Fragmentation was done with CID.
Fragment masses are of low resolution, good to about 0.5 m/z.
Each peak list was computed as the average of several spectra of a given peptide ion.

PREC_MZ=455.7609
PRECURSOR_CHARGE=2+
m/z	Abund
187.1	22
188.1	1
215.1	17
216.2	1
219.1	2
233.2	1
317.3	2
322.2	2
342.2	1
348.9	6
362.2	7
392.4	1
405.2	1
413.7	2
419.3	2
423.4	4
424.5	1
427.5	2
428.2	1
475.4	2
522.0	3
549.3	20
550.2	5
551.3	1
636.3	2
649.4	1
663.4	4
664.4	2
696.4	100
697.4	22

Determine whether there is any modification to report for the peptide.
No modification to report.

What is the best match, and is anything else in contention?
TLFINFR (confidence 99%)

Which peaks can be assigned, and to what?
187.1 a2, 215.1 b2, 322.2 y2, 348.9 y5²⁺, 362.2 b3, 419.3 y3-NH3, 549.3 y4, 550.2 y4 13C, 696.4 y5, 697.4 y5 13C